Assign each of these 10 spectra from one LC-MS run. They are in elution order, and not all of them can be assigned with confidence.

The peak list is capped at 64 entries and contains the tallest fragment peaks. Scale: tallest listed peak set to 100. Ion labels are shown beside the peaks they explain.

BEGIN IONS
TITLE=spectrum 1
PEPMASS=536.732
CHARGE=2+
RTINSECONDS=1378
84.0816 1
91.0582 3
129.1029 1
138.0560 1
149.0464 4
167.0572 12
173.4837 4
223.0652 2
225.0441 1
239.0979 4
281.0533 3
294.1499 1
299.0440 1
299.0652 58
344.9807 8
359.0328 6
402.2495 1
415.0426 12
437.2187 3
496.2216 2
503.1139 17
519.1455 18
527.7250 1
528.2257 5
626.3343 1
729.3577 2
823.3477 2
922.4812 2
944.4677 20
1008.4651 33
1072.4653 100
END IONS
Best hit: not identified

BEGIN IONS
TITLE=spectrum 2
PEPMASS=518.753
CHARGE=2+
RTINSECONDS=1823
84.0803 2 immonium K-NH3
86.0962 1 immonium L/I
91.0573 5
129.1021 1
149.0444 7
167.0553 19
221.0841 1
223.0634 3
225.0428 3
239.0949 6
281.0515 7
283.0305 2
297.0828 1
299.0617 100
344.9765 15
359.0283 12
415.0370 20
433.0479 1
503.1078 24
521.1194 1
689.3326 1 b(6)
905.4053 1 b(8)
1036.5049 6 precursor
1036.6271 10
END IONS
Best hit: KM(+15.99)DVAQSEL - tentative

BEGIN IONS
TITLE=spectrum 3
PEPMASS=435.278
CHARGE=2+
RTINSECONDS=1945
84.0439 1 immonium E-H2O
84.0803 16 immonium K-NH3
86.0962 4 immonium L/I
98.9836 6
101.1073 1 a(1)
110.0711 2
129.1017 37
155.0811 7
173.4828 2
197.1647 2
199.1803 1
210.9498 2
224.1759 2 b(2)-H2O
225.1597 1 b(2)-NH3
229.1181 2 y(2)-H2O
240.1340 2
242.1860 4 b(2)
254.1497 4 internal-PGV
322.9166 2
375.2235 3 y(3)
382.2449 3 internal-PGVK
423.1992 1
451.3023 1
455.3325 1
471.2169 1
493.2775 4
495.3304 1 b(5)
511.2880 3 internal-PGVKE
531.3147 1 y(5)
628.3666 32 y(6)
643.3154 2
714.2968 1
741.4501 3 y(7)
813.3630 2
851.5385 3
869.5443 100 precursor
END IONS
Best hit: KLPGVKEV - good
Intensity explained: 70%

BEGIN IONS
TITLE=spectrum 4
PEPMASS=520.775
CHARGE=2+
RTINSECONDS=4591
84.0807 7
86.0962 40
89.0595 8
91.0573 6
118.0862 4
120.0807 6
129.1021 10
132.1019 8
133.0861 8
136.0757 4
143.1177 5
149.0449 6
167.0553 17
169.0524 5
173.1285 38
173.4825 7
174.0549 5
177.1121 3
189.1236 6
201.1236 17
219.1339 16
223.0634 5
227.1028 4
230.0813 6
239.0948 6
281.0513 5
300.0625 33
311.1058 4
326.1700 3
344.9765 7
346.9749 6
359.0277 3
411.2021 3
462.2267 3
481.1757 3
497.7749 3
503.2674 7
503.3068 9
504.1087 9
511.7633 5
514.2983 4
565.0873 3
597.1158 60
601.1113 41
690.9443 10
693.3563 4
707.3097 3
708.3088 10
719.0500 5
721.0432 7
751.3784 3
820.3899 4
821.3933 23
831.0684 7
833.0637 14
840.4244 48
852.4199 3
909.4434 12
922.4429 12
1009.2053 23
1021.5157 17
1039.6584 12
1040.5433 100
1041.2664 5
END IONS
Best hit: unknown

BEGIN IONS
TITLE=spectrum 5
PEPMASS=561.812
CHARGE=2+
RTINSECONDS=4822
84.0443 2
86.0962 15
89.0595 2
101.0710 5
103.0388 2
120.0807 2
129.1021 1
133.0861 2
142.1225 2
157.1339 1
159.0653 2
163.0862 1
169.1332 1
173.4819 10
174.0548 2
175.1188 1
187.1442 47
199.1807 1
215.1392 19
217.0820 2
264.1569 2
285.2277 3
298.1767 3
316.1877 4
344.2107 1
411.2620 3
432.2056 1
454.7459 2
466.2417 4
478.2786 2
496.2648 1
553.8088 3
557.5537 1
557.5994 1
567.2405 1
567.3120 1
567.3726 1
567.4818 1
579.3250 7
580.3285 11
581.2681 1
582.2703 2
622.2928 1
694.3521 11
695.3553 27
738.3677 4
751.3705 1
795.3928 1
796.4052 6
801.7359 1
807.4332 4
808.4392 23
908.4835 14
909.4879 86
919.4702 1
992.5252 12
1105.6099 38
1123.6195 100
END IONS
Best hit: no reliable match

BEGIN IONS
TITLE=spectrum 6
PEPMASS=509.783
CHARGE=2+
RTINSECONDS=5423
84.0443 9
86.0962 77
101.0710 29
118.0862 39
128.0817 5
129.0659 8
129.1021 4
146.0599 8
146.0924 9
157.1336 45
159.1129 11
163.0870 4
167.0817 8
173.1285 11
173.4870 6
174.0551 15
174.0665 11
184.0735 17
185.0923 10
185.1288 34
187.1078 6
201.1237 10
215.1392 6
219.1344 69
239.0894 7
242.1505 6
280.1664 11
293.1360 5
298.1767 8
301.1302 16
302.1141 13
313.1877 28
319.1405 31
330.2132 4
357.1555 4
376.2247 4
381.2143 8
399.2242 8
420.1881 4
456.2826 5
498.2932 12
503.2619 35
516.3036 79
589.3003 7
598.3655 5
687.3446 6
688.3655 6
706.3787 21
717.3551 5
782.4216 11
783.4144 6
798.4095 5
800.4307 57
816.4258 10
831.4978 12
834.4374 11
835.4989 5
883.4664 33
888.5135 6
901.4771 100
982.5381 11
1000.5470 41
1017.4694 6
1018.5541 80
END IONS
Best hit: no peptide assigned

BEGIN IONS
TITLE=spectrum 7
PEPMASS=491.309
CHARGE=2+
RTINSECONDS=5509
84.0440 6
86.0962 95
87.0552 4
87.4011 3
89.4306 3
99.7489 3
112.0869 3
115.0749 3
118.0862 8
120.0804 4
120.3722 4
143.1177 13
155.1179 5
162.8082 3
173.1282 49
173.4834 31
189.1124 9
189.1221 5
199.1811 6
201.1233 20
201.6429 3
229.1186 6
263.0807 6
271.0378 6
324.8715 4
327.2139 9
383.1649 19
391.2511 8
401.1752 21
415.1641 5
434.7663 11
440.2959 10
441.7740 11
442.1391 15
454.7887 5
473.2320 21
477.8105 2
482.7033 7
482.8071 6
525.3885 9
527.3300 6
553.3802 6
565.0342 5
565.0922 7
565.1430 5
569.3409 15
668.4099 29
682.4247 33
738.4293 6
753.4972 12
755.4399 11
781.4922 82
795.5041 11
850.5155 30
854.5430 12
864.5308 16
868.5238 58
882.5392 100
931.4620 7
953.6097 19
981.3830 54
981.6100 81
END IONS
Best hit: no reliable match

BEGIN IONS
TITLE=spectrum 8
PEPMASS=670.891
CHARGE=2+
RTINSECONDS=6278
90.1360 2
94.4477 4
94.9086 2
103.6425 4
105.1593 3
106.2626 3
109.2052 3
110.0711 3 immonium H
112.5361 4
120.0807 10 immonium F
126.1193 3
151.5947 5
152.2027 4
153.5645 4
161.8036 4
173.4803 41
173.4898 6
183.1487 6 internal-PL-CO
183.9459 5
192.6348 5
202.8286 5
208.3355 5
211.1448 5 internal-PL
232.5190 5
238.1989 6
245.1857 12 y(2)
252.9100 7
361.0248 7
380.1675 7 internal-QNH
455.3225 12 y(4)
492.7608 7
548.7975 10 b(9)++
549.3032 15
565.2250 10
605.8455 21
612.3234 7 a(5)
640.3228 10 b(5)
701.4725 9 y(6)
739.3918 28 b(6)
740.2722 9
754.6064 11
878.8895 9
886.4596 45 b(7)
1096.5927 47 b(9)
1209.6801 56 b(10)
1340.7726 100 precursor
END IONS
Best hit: FLQNHVFPLLL - good
Intensity explained: 63%

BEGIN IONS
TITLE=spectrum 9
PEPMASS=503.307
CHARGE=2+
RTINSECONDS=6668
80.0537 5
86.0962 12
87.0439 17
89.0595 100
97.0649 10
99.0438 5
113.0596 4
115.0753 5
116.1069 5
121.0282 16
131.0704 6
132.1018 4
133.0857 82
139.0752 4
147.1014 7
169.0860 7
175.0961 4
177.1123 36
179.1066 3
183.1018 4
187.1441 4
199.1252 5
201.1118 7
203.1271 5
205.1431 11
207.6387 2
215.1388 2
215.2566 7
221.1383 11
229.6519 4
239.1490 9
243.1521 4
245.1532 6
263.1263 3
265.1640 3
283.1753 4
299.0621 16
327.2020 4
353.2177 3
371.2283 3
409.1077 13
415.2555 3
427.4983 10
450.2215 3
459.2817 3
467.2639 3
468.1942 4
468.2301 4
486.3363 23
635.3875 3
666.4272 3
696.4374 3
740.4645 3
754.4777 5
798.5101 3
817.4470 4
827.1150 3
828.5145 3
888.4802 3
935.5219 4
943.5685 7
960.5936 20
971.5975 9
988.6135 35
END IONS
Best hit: no confident match

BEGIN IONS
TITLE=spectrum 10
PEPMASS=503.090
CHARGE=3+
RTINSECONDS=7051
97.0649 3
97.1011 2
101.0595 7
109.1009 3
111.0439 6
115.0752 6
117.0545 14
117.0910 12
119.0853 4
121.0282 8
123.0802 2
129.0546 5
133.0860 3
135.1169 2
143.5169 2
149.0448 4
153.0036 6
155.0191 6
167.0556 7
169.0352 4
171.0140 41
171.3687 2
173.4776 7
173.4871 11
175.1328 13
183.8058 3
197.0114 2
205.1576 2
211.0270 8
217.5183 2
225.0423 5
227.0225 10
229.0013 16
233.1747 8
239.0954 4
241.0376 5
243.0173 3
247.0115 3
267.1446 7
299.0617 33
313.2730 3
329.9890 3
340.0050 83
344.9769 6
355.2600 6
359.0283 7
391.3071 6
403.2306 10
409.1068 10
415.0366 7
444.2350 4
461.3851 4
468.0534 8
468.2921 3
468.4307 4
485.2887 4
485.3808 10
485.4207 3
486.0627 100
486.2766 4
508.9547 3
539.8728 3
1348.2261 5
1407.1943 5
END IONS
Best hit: none found

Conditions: Species: Homo sapiens. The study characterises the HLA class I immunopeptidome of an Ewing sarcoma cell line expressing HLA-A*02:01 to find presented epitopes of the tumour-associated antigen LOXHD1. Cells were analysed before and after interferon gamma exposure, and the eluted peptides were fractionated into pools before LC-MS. Recorded for this sample: run type: fraction series; strain: SK-N-MC expressing HLA-A*02:01; material: cells; health: Ewing sarcoma; treatment: untreated; extract: HLA class I peptides (bb7.2 immunoprecipitation); fraction: 4. Digestion: none; peptides measured without protease treatment. Mass spectrometer used: Orbitrap Fusion.